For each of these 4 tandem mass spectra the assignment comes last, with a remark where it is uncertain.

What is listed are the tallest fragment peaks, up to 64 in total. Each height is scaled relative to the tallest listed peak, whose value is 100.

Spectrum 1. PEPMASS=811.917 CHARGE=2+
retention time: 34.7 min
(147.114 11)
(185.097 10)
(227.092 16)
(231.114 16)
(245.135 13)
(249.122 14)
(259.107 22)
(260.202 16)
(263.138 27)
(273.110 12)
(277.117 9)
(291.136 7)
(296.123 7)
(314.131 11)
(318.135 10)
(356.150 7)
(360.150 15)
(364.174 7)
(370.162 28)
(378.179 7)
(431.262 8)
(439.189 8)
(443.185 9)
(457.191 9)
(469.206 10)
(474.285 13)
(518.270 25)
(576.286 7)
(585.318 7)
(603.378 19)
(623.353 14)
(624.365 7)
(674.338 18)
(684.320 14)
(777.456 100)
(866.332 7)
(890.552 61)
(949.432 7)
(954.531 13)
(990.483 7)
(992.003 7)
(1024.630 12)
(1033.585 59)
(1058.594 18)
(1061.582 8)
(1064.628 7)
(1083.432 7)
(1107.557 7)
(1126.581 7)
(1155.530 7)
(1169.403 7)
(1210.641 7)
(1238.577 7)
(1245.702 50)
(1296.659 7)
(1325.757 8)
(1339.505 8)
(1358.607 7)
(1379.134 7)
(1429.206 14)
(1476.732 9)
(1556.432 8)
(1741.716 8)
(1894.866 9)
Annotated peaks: 147.114 is y1; 260.202 is y2; 603.378 is y5; 777.456 is y7; 890.552 is y8; 1245.702 is y11; 623.353 is y11++; 291.136 is b2; 378.179 is b3; 1476.732 is b13; 360.150 is b3-H2O; 457.191 is b4-H2O; 263.138 is a2; 356.150 is PEE internal; 443.185 is SPEE internal
Likeliest peptide: E[Methyl]FSPEEISSMVLIK
Match probability: 0.80

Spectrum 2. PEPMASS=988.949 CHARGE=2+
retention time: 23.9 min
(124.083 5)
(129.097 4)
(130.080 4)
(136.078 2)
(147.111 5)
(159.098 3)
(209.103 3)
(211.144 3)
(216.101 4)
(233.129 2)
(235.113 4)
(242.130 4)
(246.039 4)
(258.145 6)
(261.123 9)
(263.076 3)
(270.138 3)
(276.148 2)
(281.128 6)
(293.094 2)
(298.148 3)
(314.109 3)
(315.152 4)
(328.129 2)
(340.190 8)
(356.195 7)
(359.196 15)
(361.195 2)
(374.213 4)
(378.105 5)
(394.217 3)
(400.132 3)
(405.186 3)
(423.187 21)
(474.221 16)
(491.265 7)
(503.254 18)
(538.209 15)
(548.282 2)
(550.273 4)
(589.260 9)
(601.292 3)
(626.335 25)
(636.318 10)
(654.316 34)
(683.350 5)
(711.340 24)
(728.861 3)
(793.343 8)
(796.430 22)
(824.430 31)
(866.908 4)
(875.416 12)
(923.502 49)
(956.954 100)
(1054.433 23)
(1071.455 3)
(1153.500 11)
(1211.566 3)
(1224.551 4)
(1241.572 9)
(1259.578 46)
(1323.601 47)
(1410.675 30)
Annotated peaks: none
Likeliest peptide: unassigned

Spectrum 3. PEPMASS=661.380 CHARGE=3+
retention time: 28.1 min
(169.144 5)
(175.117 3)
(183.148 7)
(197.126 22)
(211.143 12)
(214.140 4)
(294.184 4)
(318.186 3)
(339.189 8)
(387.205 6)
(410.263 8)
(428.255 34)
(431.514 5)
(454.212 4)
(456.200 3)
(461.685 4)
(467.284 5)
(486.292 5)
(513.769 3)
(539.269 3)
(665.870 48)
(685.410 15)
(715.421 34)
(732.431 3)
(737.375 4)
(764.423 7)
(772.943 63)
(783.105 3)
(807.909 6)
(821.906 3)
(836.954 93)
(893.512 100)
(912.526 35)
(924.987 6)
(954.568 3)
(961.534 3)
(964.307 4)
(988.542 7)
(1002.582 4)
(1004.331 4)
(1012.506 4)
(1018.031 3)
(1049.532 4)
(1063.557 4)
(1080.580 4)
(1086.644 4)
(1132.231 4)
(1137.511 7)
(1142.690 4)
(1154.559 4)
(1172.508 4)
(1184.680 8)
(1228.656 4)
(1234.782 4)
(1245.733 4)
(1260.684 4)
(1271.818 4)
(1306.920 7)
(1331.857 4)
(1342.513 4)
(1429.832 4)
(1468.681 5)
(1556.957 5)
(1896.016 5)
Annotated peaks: 175.117 is y1; 428.255 is y4; 685.410 is y7; 912.526 is y10; 665.870 is y13++; 1429.832 is y14; 715.421 is y14++; 772.943 is y15++; 836.954 is y16++; 893.512 is y17++; 197.126 is b2; 1184.680 is b11; 764.423 is y15-NH3++; 183.148 is PL-CO internal; 211.143 is PL internal
Likeliest peptide: VPLQDVYK[Methyl]IGGIGTVPVGR
Match probability: 0.85
Order not shown by the fragments: V1-P2, Y7-I9, G13-V15, P16-G18

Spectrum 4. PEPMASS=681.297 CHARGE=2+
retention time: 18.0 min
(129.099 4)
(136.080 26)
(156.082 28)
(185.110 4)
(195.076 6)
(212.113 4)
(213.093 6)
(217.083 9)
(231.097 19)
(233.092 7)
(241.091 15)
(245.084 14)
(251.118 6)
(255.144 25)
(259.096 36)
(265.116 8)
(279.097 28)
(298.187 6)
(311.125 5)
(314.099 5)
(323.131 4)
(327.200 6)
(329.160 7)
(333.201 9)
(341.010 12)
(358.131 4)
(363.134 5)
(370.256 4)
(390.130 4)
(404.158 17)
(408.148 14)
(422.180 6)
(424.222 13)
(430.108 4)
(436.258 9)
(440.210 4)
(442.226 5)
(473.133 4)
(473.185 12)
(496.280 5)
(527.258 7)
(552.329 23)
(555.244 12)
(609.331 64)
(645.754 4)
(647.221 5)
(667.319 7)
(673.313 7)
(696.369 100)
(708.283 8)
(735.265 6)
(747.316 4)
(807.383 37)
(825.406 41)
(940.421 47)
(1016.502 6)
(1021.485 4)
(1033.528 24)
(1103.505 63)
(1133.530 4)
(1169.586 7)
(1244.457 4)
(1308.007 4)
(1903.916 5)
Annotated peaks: 156.082 is y1; 255.144 is y2; 552.329 is y5; 609.331 is y6; 696.369 is y7; 825.406 is y8; 940.421 is y9; 1103.505 is y10; 259.096 is b2; 807.383 is y8-H2O; 241.091 is b2-H2O; 404.158 is b3-H2O; 735.265 is b6-H2O; 231.097 is a2; 217.083 is ES internal; 279.097 is YD internal; 390.130 is EYD-H2O internal; 408.148 is EYD internal
Likeliest peptide: EEYDESGPSIVH
Match probability: 0.90
Order not shown by the fragments: P8-I10

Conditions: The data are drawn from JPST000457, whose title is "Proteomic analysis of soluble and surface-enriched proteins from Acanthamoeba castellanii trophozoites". The study profiles proteins of Acanthamoeba castellanii trophozoites to find candidates for immunodiagnosis and host infection. Soluble and surface-enriched protein fractions were separated by SDS-PAGE, and excised gel bands were analysed by LC-MS/MS. Proteolysis: trypsin.